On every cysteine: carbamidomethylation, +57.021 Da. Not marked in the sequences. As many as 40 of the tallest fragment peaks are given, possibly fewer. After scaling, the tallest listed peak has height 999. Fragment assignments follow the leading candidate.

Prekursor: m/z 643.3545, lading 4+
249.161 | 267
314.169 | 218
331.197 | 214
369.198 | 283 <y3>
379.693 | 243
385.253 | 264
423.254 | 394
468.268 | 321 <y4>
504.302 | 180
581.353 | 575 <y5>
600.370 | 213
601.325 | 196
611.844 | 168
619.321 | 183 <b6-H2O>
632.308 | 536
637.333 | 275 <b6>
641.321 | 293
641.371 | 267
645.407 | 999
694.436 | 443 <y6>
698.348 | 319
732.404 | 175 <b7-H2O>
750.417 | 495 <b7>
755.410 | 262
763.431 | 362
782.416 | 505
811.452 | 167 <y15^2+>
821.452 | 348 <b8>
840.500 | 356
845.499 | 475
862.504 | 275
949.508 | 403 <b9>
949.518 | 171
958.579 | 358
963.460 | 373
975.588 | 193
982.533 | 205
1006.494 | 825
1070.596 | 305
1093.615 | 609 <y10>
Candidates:
1) LHEVGTLAQISSIQGDQVILVGHR, probability 90%
Explained intensity: 31%; Backbone bonds with an ion: 9 of 23; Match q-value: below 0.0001; Neutral mass: 2569.389 Da; Stretches of unproven order: L1-T6, I10-Q14, G15-V18, G22-R24

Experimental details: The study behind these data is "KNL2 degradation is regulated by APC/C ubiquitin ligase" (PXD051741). The sample was obtained from Arabidopsis thaliana. Experimental condition: extract: IgG bead affinity purification, in-gel tryptic digest. Peptides were generated by digestion with trypsin. The instrument used was maXis.